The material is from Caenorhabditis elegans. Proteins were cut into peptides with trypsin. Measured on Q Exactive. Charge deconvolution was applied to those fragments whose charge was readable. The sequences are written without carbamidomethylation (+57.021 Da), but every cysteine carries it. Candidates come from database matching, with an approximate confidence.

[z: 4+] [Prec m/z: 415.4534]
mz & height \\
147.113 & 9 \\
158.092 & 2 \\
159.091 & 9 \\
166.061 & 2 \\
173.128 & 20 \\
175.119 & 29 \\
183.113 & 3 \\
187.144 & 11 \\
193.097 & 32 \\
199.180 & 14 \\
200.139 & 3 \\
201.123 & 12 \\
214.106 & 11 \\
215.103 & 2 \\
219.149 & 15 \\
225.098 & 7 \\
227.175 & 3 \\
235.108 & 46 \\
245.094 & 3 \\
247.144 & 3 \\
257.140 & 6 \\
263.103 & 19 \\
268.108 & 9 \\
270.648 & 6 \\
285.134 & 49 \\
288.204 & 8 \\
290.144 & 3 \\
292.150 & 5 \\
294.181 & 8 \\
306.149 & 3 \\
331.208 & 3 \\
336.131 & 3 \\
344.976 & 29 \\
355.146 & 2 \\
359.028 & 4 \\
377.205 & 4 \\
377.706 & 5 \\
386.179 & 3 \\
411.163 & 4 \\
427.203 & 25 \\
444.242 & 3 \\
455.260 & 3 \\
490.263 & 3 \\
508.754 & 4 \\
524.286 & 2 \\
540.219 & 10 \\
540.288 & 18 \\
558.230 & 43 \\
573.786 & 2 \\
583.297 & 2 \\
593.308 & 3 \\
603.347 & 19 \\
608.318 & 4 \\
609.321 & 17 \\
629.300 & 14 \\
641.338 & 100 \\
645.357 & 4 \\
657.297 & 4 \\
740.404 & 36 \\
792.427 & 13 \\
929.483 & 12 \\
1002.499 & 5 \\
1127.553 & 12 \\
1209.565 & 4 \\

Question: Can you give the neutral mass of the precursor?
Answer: The calculation (m/z − 1.00728) × 4 returns 1657.784 Da.

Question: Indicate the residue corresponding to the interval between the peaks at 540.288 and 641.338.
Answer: A gap of 101.050 fits threonine (T), residue mass 101.048.

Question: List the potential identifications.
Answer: FHTGDVDFVTLHDR (0.99)

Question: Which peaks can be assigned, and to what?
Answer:
mz,ion
641.338,y5
285.134,b2
235.108,int. DF-CO
558.230,b5
740.404,y6
175.119,y1
427.203,y3
173.128,int. VT-CO
263.103,int. DF
540.288,y4
219.149,int. FV-CO
629.300,a6
201.123,int. VT
214.106,y3++
540.219,b5-H2O
270.648,y4++
257.140,a2
1002.499,y8
411.163,int. HTGD
657.297,b6
290.144,y2
386.179,b3
444.242,y7++
183.113,int. VT-H2O
247.144,int. FV
215.103,int. DV
158.092,y1-NH3

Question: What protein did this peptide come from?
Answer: Lysine--tRNA ligase (kars-1, Q22099), residues 141 to 154.